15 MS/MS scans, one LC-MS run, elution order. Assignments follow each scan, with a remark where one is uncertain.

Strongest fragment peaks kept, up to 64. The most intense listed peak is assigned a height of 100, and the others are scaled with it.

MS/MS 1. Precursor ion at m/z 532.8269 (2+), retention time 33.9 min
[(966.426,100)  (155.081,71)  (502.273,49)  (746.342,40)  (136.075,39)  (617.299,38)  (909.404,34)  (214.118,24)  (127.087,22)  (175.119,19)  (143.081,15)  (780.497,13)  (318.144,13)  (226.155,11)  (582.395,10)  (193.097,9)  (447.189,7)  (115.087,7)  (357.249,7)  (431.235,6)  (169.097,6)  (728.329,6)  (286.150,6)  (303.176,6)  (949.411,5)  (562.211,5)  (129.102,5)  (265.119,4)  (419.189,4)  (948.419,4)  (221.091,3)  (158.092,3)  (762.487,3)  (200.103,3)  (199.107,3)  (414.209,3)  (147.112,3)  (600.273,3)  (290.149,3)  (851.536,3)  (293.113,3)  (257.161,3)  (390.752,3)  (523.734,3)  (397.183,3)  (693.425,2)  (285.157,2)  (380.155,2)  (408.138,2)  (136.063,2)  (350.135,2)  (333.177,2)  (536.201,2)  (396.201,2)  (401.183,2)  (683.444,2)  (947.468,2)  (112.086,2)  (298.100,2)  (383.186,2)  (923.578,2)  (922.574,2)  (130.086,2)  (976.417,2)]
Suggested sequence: AAAAPTPKPLK
Estimated probability: 90%
Share of listed intensity explained: 16%
Backbone bonds with an ion: 7 of 10
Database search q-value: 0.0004
From protein: Histone-like DNA-binding protein (Rmet_4742, Q1LE22)
Fragment assignments: b3 = 214.118, b2 = 143.081, y7 = 780.497, y5 = 582.395, a2 = 115.087, y3 = 357.249, y1-H2O = 129.102, y7-H2O = 762.487, y1 = 147.112, y8 = 851.536, a4 = 257.161, y7²⁺ = 390.752, b4 = 285.157, y6 = 683.444, y9 13C = 923.578, y9 = 922.574, y1-NH3 = 130.086

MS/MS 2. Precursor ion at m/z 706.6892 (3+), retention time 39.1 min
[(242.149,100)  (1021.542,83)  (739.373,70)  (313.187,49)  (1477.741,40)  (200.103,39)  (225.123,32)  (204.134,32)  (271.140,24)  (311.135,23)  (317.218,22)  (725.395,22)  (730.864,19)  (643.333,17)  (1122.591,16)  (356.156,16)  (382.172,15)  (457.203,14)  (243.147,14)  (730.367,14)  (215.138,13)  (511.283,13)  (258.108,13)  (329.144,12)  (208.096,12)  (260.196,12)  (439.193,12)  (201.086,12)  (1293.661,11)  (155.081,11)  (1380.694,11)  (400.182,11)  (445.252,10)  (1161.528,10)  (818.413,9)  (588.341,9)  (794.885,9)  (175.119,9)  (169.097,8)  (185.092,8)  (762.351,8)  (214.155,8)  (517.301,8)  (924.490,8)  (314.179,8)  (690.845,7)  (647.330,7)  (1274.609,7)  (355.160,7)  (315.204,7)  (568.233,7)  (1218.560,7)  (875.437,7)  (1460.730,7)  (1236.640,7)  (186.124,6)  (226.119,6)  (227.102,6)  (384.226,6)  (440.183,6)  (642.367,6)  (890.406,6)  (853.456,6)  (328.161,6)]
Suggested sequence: LQAAGAEPSGNTPAQHAAEIK[Carbamidomethyl]
Estimated probability: 75%
Fragment assignments: b2 = 242.149, y9 = 1021.542, y14²⁺ = 739.373, b3 = 313.187, y14 = 1477.741, internal-QA = 200.103, b2-NH3 = 225.123, y1 = 204.134, internal-QAA = 271.140, y2 = 317.218, y6 = 725.395, y14-NH3²⁺ = 730.864, y10 = 1122.591, internal-PSGN = 356.156, internal-PSGNT = 457.203, y14-H2O²⁺ = 730.367, y9²⁺ = 511.283, internal-GAE = 258.108, internal-AGAE = 329.144, internal-AE = 201.086, y12 = 1293.661, y13 = 1380.694, y5 = 588.341, y15-H2O²⁺ = 794.885, internal-PA = 169.097, internal-PS = 185.092, a2 = 214.155, y4 = 517.301, y8 = 924.490, y13²⁺ = 690.845, y12²⁺ = 647.330, internal-GAEP = 355.160, y14-NH3 = 1460.730, y11 = 1236.640, y1-H2O = 186.124, internal-EP = 227.102, b4 = 384.226, y7 = 853.456, internal-QAAG = 328.161

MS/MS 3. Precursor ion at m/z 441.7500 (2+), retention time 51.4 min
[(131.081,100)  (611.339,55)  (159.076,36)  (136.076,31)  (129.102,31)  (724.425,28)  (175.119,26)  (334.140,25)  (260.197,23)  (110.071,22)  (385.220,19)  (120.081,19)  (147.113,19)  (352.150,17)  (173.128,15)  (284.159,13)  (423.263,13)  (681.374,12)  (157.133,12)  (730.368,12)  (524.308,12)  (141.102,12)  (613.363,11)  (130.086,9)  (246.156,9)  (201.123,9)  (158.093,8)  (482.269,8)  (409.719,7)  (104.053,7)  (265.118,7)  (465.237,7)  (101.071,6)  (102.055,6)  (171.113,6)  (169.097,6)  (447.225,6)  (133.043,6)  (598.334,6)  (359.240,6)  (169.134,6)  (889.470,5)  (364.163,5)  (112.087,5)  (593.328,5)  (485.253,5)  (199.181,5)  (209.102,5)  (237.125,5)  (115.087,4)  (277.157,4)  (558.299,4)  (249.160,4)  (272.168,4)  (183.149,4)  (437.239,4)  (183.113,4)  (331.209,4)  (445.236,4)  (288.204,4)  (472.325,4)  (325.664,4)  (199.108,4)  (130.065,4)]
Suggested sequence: SAISTYLK
Estimated probability: 99%
Share of listed intensity explained: 58%
Backbone bonds with an ion: 6 of 7
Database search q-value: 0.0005
From protein: ABC-type transporter, periplasmic component (Rmet_3518, Q1LHI6)
Fragment assignments: a2 = 131.081, y5 = 611.339, b2 = 159.076, immonium Y = 136.076, y1-H2O = 129.102, y6 = 724.425, internal-STY-H2O = 334.140, y2 = 260.197, y1 = 147.113, internal-STY = 352.150, internal-IS-CO = 173.128, y3 = 423.263, y4 = 524.308, y1-NH3 = 130.086, internal-IS = 201.123, internal-TY = 265.118, internal-ISTY = 465.237, y5-H2O = 593.328, internal-TY-CO = 237.125, internal-YL = 277.157, internal-YL-CO = 249.160, internal-IS-H2O = 183.113

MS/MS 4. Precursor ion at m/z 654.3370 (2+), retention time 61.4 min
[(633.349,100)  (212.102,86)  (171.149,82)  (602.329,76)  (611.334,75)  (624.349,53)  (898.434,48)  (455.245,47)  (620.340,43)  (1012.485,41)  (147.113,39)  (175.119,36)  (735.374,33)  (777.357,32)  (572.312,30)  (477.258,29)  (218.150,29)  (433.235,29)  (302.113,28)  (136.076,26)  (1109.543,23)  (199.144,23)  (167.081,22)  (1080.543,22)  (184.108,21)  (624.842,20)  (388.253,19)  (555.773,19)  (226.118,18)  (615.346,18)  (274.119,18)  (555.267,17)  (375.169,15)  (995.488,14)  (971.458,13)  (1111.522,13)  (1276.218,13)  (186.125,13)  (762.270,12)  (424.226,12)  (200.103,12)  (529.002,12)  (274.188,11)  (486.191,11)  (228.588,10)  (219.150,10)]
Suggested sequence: VVPNYN[Deamidated]TMGLAK
Estimated probability: 99%
Share of listed intensity explained: 39%
Backbone bonds with an ion: 8 of 11
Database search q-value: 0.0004
From protein: Enoyl-[acyl-carrier-protein] reductase [NADH] (fabI, Q1LLF0)
Fragment assignments: a2 = 171.149, y6-H2O = 602.329, y8 = 898.434, y6 = 620.340, y9 = 1012.485, y1 = 147.113, y7 = 735.374, y2 = 218.150, immonium Y = 136.076, y10 = 1109.543, b2 = 199.144, y4 = 388.253, y10²⁺ 13C = 555.773, y10²⁺ = 555.267, internal-PNY = 375.169

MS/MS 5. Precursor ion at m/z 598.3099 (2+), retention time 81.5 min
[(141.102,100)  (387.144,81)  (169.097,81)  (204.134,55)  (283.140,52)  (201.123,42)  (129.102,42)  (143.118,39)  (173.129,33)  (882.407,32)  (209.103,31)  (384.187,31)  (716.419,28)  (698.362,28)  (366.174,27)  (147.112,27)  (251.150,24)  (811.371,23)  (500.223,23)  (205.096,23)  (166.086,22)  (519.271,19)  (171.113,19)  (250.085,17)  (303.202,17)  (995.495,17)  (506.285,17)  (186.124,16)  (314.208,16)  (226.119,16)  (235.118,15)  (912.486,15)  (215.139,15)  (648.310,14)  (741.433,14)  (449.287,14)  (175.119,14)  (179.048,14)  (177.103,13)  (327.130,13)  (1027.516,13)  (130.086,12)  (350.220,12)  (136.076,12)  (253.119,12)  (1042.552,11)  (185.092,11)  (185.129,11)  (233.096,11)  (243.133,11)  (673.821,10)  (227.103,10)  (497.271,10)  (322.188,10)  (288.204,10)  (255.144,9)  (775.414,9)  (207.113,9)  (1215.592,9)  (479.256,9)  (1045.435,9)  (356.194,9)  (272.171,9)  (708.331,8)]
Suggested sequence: SLLAYEAC[Carbamidomethyl]LR
Estimated probability: 99%
Share of listed intensity explained: 17%
Backbone bonds with an ion: 7 of 9
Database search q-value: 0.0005
From protein: Adenylosuccinate lyase (purB, Q1LJ47)
Fragment assignments: b2 = 201.123, a2 = 173.129, y7 = 882.407, y6 = 811.371, y4 = 519.271, y8 = 995.495, b3 = 314.208, y5 = 648.310, y1 = 175.119, immonium Y = 136.076, y2 = 288.204

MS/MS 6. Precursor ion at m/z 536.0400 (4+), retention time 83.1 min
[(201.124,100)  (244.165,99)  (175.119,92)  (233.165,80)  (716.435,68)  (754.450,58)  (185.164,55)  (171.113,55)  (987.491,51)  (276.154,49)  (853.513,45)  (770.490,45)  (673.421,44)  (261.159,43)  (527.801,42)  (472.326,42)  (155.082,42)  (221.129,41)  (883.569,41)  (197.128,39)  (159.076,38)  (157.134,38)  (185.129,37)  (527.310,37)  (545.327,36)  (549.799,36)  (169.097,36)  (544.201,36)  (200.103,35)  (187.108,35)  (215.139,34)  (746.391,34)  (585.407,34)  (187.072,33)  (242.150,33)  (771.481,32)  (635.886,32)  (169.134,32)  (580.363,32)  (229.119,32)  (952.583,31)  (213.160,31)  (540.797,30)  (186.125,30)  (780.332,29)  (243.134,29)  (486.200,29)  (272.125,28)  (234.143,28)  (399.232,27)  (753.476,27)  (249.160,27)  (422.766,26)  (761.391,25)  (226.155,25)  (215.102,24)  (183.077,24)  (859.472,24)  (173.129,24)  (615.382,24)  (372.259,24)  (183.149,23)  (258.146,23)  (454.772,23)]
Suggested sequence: DDQQGPAAAQYIINK[Carbamidomethyl]VKPK
Estimated probability: 35%
Fragment assignments: y2 = 244.165, y6 = 770.490, y7 = 883.569, b5 = 544.201, y10-NH3²⁺ = 635.886, y9²⁺ = 580.363, y2-H2O = 226.155, y3 = 372.259

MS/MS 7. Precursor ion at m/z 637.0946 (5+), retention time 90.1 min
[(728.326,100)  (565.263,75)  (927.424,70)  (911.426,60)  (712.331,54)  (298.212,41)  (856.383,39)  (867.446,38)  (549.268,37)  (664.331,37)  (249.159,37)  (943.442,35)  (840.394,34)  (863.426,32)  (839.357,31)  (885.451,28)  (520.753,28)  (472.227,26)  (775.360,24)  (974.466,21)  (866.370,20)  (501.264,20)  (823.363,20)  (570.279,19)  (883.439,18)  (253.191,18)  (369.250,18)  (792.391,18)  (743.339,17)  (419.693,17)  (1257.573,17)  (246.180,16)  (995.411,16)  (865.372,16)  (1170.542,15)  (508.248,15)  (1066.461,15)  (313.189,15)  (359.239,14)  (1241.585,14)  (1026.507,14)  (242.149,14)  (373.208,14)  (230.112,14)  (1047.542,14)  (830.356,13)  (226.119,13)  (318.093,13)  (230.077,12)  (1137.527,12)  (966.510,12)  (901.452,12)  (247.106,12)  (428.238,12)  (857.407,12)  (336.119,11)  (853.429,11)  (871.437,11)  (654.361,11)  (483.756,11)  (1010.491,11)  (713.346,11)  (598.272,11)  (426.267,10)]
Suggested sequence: AYHHTYGLPVLTTNC[Carbamidomethyl]SNN[Deamidated]YGPYHFPEK
Estimated probability: 30%
Not ruled out: AYHHTYGLPVLTTN[Deamidated]C[Carbamidomethyl]SNNYGPYHFPEK [30%]; AYHHTYGLPVLTTNC[Carbamidomethyl]SN[Deamidated]NYGPYHFPEK [20%]
From protein: dTDP-glucose 4,6-dehydratase (rfbB, Q1LJR8)
Fragment assignments (top candidate): b15-NH3²⁺ = 856.383, b8 = 943.442, b9²⁺ = 520.753, b8²⁺ = 472.227, y8 = 974.466, b10²⁺ = 570.279, y3 = 373.208, b7 = 830.356, y9 = 1137.527

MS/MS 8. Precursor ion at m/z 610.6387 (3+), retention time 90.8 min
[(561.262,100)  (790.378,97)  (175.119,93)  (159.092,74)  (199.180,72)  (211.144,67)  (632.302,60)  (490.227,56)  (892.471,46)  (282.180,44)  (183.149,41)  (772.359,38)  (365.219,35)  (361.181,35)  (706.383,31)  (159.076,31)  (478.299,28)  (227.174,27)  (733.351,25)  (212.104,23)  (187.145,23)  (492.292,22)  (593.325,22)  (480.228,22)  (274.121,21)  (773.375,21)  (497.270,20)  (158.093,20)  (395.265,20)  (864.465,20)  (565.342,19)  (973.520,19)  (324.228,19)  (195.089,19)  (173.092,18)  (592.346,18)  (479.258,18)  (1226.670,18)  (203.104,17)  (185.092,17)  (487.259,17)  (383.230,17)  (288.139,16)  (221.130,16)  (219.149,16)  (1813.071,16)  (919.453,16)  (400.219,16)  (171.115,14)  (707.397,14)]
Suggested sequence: LIGHAVDWFGTAAEADR at M+1
Estimated probability: 99%
Share of listed intensity explained: 56%
Backbone bonds with an ion: 11 of 16
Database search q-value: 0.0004
From protein: DNA-binding response regulator in two-component regulatory system with QseC (qseB, Q1LDT5)
Fragment assignments: y5 = 561.262, y8 = 790.378, y1 = 175.119, immonium W = 159.092, a2 = 199.180, y6 = 632.302, y4 = 490.227, b8 = 892.471, y8-H2O = 772.359, y3 = 361.181, b7 = 706.383, internal-GT = 159.076, b2 = 227.174, y7 = 733.351, b5 = 492.292, y1-NH3 = 158.093, internal-GH = 195.089, internal-TA = 173.092, internal-IG = 171.115

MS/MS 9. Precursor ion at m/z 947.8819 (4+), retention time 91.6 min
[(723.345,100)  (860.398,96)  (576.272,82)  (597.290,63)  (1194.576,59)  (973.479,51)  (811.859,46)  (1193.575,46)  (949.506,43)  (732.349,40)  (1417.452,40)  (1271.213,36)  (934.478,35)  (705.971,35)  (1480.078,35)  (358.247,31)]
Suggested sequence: FVLM[Oxidation]NTEGHDC[Carbamidomethyl]GMGPC[Carbamidomethyl]NNDC[Carbamidomethyl]GPDGYLHFSQADR at M+1
Estimated probability: 30%
Not ruled out: FVLMNTEGHDC[Carbamidomethyl]GM[Oxidation]GPC[Carbamidomethyl]NNDC[Carbamidomethyl]GPDGYLHFSQADR at M+1 [25%]
Positional isomers that this scan does not fully resolve.
Fragment assignments (top candidate): y6 = 723.345, y7 = 860.398, y5 = 576.272, y10²⁺ = 597.290, y10 13C = 1194.576, y8 = 973.479, y14²⁺ = 811.859, y10 = 1193.575

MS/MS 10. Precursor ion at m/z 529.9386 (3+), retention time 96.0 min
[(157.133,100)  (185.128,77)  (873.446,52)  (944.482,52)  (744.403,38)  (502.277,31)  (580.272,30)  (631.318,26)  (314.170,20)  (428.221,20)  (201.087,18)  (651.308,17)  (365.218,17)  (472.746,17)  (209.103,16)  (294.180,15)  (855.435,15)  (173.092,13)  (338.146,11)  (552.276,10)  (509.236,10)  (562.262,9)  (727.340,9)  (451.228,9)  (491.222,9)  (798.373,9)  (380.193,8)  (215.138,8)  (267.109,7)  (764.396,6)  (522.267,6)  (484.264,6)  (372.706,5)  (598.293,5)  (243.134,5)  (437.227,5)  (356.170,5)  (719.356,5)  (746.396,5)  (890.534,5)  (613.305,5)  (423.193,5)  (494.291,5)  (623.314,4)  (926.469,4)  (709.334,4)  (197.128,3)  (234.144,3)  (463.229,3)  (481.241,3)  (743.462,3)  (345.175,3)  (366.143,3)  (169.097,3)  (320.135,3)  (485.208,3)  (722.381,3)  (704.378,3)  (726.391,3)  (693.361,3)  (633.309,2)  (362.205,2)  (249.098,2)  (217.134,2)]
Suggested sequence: N[Deamidated]GIHVISFDELQSK
Estimated probability: 70%
Fragment assignments: y3-NH3²⁺ = 173.092, b5 = 522.267, y6 = 719.356, y2 = 234.144, y3-NH3 = 345.175, b7 = 722.381, b7-H2O = 704.378, y3 = 362.205

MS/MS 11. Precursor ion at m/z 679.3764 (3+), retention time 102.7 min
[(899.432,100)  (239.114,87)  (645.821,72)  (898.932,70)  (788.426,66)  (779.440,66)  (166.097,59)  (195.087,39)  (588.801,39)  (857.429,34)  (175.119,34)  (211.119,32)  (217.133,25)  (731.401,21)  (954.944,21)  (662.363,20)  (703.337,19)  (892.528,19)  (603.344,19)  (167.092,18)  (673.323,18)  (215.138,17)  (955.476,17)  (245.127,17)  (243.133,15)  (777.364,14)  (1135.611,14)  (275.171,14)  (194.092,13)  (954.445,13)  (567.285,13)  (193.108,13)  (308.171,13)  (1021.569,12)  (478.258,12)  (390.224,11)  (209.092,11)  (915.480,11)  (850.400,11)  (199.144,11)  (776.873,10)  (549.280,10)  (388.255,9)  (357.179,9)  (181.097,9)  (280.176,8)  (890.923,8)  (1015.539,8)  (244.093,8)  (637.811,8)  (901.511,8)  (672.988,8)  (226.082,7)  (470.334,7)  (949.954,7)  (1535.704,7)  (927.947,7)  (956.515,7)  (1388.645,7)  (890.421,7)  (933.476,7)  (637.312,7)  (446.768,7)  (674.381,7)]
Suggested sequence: H[Carbamidomethyl]LGTTIVIENLGGAGGTIGAK
Estimated probability: 55%
Not ruled out: [Carbamidomethyl]-HLGTTIVIENLGGAGGTIGAK [35%]
Positional isomers that this scan does not fully resolve.
From protein: Extra-cytoplasmic Solute Receptor (bug, Q1LS60)
Fragment assignments (top candidate): y10 = 788.426, b7 = 779.440, y9 = 731.401, b6-H2O = 662.363, b8 = 892.528, y7 = 603.344, a1 = 167.092, b10 = 1135.611, y3 = 275.171, b5 = 567.285, b2 = 308.171, b9 = 1021.569, b7²⁺ = 390.224, b5-H2O = 549.280, y4 = 388.255, internal-IEN = 357.179, a2 = 280.176, y11 = 901.511, b8²⁺ = 446.768, y8 = 674.381

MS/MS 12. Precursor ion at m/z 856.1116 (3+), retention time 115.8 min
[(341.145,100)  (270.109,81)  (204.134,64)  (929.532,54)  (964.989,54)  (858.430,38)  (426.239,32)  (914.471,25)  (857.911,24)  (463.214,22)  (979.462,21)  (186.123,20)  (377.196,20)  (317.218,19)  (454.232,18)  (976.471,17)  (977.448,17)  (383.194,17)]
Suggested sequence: LAPGDAITLFN[Deamidated]GQGGSHPATLTEIGK
Estimated probability: 75%
Fragment assignments: internal-APGD = 341.145, internal-PGD = 270.109, y2 = 204.134, y9 = 929.532, y19²⁺ = 964.989, y18²⁺ = 914.471, y17²⁺ = 857.911, y2-H2O = 186.123, y3 = 317.218, b5 = 454.232

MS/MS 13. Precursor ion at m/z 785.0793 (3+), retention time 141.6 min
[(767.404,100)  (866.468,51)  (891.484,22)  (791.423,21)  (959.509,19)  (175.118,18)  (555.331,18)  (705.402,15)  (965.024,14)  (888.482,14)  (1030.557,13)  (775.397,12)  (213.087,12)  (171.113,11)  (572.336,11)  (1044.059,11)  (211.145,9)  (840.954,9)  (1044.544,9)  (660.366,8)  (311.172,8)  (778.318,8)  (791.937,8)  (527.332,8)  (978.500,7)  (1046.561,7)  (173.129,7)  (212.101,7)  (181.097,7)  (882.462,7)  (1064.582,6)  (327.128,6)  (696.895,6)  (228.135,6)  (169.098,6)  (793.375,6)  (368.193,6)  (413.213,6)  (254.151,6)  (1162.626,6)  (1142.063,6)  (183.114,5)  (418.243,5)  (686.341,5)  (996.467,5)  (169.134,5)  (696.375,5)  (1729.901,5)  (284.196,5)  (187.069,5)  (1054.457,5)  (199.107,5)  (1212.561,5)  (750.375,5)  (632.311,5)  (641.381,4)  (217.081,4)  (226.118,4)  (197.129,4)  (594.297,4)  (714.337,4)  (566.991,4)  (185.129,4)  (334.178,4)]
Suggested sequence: LNNAIN[Deamidated]ALGPVNMAALDELTAAR
Estimated probability: 75%
Not ruled out: LNNAINALGPVN[Deamidated]MAALDELTAAR [10%]
From protein: Chromosome partition protein Smc (smc, Q1LNG7)
Fragment assignments (top candidate): y9 = 959.509, y1 = 175.118, y8 = 888.482, y10 = 1030.557, y7 = 775.397, y6 = 660.366, b9 = 882.462, b2 = 228.135, b4 = 413.213, y4 = 418.243

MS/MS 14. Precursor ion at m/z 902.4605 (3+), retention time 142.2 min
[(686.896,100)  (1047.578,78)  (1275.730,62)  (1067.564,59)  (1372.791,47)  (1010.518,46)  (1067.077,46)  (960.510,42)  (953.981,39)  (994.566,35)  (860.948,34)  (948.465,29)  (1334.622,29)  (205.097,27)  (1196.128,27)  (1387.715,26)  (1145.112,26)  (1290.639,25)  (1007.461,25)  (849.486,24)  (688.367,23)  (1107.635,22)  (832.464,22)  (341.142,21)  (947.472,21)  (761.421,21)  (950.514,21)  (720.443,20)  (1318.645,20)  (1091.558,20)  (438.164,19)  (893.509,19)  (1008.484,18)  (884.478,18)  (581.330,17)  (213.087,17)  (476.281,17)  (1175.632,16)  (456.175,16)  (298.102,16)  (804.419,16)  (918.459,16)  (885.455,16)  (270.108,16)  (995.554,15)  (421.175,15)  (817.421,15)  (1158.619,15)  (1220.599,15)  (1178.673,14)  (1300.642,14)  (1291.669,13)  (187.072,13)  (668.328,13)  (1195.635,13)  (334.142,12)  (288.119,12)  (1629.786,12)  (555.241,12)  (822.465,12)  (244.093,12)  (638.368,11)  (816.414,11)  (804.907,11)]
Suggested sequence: EGETGVLIADLPTPDQPTEYVIGLR plus a sodium ion in place of a proton (+21.982 Da), site not determined
Estimated probability: 90%
From protein: Membrane-bound lytic murein transglycosylase B (mltB, Q1LQF8)
Fragment assignments: y9 = 1047.578, y18²⁺ = 1010.518, y19²⁺ = 1067.077, y17²⁺ = 953.981, y22²⁺ 13C = 1196.128, y12 = 1387.715, y21²⁺ = 1145.112, b10 = 1007.461, y7 = 849.486, y7-NH3 = 832.464, internal-PDQ = 341.142, y8 = 950.514, y6 = 720.443, b13 = 1318.645, y10 = 1175.632, b5-H2O = 456.175, b3-H2O = 298.102, y16²⁺ = 918.459, y10-NH3 = 1158.619, b13-H2O = 1300.642, b2 = 187.072, b7-H2O = 668.328, y22²⁺ = 1195.635, a3 = 288.119, b6-H2O = 555.241

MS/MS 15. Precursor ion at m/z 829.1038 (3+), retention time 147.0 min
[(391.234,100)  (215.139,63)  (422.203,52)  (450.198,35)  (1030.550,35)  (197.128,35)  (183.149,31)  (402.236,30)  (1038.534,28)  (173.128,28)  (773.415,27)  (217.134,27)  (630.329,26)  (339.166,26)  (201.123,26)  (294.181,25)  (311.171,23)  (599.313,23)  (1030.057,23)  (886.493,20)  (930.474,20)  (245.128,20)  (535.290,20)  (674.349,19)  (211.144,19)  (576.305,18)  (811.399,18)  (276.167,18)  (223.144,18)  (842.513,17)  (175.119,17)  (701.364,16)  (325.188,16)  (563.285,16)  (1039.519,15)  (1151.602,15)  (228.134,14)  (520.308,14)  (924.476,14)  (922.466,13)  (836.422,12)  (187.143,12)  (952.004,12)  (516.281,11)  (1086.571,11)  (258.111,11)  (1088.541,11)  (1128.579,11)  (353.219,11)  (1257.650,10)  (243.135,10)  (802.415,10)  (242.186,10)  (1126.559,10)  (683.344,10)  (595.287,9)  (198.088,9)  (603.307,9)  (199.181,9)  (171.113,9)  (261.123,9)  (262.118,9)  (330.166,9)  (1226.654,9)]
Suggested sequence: PGTALGADGALNLYDAVLVASNPASK
Estimated probability: 90%
Share of listed intensity explained: 17%
Backbone bonds with an ion: 11 of 25
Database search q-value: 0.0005
From protein: Periplasmic L-asparaginase II (ansB, Q1LN10)
Fragment assignments: y4 = 402.236, b12 = 1038.534, y8 = 773.415, y9 = 886.493, y7 = 674.349, b10 = 811.399, b13 = 1151.602, a3 = 228.134, b11 = 924.476, y5 = 516.281, b8 = 683.344, y6 = 603.307

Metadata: Sample organism: Cupriavidus metallidurans CH34. Sample conditions: medium: Tris-buffered mineral salt medium with sodium gluconate. Proteins were cut into peptides with trypsin. Spectra were acquired by HCD fragmentation; the instrument was Orbitrap Exploris 480.